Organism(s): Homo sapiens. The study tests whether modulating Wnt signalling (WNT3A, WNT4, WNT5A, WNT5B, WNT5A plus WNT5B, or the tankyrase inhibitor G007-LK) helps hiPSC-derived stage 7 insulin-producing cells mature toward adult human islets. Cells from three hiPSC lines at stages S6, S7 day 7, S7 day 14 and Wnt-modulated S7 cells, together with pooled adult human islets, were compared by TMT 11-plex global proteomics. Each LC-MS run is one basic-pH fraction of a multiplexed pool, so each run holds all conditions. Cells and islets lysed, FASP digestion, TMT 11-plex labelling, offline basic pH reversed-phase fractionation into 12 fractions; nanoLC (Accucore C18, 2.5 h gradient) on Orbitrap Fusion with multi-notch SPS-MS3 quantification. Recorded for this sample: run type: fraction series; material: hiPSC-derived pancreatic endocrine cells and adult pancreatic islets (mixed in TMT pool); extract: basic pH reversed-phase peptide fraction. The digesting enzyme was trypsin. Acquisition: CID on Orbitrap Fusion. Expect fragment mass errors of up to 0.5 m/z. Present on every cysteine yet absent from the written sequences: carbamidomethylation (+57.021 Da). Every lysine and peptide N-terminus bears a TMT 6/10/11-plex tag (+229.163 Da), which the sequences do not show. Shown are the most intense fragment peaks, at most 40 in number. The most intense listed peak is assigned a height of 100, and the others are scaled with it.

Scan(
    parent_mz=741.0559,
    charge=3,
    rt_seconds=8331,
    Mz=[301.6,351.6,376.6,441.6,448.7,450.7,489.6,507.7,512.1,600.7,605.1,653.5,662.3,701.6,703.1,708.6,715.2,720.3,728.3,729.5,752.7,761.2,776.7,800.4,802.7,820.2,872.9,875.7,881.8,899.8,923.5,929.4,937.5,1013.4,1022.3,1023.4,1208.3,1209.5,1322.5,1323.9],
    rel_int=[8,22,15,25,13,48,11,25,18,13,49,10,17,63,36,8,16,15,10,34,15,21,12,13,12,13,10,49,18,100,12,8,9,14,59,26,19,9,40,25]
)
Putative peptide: TDNSEVFWNPTPDIK
Probability: 0.99
Calculated mass: 2220.1468 Da
Precursor error: -0.4 ppm
Share of listed intensity explained: 62%
Protein: Oxysterol-binding protein-related protein 8 (OSBPL8, Q9BZF1)
Taxon: Homo sapiens
Stretches of unproven order: T1-V6, P12-I14
Fragment annotation:
m/z 450.7: y6++
m/z 507.7: y7++
m/z 512.1: b7++
m/z 600.7: y8++
m/z 605.1: b8++
m/z 662.3: b9++
m/z 701.6: y4
m/z 761.2: b11++
m/z 800.4: b12-H2O++
m/z 802.7: y5
m/z 875.7: b6
m/z 899.8: y6
m/z 923.5: b14++
m/z 1013.4: y7
m/z 1022.3: b7
m/z 1023.4: b7 isotope
m/z 1322.5: b9